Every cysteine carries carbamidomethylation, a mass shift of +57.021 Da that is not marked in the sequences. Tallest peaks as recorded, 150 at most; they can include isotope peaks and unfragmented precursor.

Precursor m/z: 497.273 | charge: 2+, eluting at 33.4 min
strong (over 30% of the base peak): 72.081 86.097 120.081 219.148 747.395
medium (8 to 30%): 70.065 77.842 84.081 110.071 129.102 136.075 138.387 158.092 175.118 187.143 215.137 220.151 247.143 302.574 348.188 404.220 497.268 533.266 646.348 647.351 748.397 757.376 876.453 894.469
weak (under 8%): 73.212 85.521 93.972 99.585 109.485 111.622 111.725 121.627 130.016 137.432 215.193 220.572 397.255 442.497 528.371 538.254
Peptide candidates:
1. VFTLEQTR (0.99)
Modified residues: none
Explained intensity: 71%
Bond coverage: 6 of 7
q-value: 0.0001
Protein match: Enoyl reductase (ER) domain-containing protein (ASPBRDRAFT_126966, A0A1L9UHT2)
Species: Aspergillus brasiliensis
Precursor neutral mass: 992.531 Da
Order not shown by the fragments: Q6-T7
Matched peaks: 175.118 [y(1) +R]; 404.220 [y(3) +QT]; 533.266 [y(4) +E]; 646.348 [y(5) +L]; 747.395 [y(6) +T]; 894.469 [y(7) +F]; 247.143 [b(2) +VF]; 348.188 [b(3) +T]; 158.092 [y(1)-NH3]; 876.453 [y(7)-H2O]; 219.148 [a(2)]; 497.268 [parent^2]; 187.143 [int(TL-CO)]; 215.137 [int(TL)]; 72.081 [immonium V]; 86.097 [immonium L/I]; 120.081 [immonium F]; 220.151 [a(2) 13C]; 647.351 [y(5) 13C]; 748.397 [y(6) 13C]

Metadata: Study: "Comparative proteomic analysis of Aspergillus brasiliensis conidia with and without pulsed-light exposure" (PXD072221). Sample organism: Aspergillus brasiliensis CBS 101740. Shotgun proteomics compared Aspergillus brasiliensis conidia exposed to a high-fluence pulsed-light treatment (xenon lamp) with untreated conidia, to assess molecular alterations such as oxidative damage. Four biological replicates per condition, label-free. Proteins were digested with trypsin. For these measurements the instrument was Q Exactive HF.